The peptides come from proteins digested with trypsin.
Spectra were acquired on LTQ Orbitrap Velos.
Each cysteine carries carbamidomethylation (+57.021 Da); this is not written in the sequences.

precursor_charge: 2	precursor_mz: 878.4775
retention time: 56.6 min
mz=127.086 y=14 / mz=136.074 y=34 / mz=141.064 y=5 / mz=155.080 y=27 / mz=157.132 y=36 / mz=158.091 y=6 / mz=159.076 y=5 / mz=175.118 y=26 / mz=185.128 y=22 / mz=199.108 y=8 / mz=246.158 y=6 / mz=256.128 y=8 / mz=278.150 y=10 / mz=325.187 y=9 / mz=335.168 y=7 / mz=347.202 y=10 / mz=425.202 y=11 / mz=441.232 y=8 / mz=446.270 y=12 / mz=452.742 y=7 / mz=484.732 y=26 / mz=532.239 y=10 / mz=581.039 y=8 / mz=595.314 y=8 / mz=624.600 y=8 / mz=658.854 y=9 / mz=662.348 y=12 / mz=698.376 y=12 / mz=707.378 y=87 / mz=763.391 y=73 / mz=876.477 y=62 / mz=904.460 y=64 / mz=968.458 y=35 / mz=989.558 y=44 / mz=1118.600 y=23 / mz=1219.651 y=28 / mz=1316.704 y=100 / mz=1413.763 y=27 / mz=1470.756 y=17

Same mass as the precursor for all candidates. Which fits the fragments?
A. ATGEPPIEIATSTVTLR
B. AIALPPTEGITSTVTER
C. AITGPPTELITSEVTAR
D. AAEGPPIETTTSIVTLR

C (AITGPPTELITSEVTAR). Match counts for b and y ions: 1 for A, 2 for B, 16 for C and 1 for D.

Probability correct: 0.99
Explained peaks: 127.086 int(GP-CO); 141.064 int(TG-H2O); 155.080 int(GP); 157.132 a2; 158.091 y1-NH3; 159.076 int(TG); 175.118 y1; 185.128 b2; 199.108 int(PT); 246.158 y2; 256.128 int(TGP); 325.187 b4-H2O; 347.202 y3; 425.202 int(PPTE); 441.232 int(PTEL); 446.270 y4; 658.854 y12^2+; 662.348 y6; 698.376 y13-H2O^2+; 707.378 y13^2+; 763.391 y7; 876.477 y8; 989.558 y9; 1118.600 y10; 1219.651 y11; 1316.704 y12; 1413.763 y13; 1470.756 y14